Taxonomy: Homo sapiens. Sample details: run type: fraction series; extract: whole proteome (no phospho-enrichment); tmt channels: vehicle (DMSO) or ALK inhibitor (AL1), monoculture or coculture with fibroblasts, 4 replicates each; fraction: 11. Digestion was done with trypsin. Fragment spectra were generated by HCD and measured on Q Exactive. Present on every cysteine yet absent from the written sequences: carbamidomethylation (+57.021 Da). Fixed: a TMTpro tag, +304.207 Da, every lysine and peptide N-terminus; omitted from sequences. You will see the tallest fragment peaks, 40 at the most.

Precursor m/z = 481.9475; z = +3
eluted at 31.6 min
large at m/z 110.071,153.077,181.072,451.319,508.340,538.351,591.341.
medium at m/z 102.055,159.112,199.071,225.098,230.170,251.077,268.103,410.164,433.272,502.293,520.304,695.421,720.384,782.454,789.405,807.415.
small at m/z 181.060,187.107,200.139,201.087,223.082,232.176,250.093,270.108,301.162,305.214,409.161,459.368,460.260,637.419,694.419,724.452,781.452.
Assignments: 451.319 -> y1+ +K, 538.351 -> y2+ +S, 637.419 -> y3+ +V, 724.452 -> y4+ +S, 433.272 -> b1+ +Q, 520.304 -> b2+ +S, 591.341 -> b3+ +A, 720.384 -> b4+ +E, 807.415 -> b5+ +S, 502.293 -> b2-H2O+, 789.405 -> b5-H2O+, 102.055 -> imm(E), 305.214 -> cleaved tag
Best candidate: QSAESVSK, 99%
Modifications: only the fixed ones; Molecular formula: C49[13C]14H108N12[15N]4O21; Theoretical neutral mass: 1442.8226 Da; Precursor error: -1.3 ppm; Intensity explained: 43%; Backbone bonds with an ion: 7 of 7; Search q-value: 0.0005; Protein: Mitochondrial import inner membrane translocase subunit TIM44 (TIMM44, O43615); Protein positions: 158-165; Order not fixed by the main ion series: none